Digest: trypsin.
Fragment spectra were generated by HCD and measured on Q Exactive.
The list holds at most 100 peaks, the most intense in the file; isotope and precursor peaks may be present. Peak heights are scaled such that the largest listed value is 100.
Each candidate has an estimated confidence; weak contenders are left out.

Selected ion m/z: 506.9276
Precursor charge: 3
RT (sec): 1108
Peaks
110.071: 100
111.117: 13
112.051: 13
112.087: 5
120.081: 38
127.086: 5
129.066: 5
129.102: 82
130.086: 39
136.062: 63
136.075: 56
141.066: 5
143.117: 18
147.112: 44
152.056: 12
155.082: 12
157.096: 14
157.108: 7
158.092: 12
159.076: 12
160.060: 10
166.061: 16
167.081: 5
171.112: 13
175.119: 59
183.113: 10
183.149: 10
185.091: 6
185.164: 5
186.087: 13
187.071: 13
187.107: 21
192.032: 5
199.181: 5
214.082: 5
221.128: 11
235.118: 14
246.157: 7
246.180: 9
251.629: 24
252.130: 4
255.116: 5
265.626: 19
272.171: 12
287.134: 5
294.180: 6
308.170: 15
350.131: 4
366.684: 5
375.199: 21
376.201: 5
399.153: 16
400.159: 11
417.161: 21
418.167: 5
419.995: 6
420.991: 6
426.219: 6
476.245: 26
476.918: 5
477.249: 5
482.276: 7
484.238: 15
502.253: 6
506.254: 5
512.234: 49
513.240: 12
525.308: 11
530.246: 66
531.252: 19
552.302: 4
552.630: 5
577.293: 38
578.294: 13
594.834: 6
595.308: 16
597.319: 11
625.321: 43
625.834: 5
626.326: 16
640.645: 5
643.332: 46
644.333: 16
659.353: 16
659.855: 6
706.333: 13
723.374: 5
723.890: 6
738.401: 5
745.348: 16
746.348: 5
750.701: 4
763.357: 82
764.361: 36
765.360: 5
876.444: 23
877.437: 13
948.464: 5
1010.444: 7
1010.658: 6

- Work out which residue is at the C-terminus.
  Arginine, R.

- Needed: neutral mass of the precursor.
  Taking the proton mass 1.00728 off the m/z and then multiplying by 3 gives 1517.761 Da.

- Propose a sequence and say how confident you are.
  (fo)-HHNLLIGETTAER
Estimated confidence: 90%

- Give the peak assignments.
  110.071 is immonium H, 112.087 is immonium R-NH3, 143.117 is int(IG-CO), 157.108 is y1-H2O, 158.092 is y1-NH3, 159.076 is int(GE-CO), 166.061 is b1, 171.112 is int(IG), 175.119 is y1, 187.071 is int(GE), 265.626 is b4^2+, 287.134 is y2-NH3, 375.199 is y3, 376.201 is y3 iso1, 399.153 is b3-H2O, 417.161 is b3, 418.167 is b3 iso1, 476.245 is y4, 477.249 is y4 iso1, 502.253 is a4, 512.234 is b4-H2O, 513.240 is b4-H2O iso1, 530.246 is b4, 531.252 is b4 iso1, 577.293 is y5, 578.294 is y5 iso1, 625.321 is b5-H2O, 626.326 is b5-H2O iso1, 643.332 is b5, 644.333 is b5 iso1, 706.333 is y6, 738.401 is b6-H2O, 745.348 is y7-H2O, 746.348 is y7-H2O iso1, 763.357 is y7, 764.361 is y7 iso1, 765.360 is y7 iso2, 876.444 is y8

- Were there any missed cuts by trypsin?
  No missed sites.

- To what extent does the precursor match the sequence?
  By calculation the m/z is 506.9268, which means an error of +1.5 ppm.

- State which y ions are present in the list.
  y1, y3, y4, y5, y6, y7 and y8.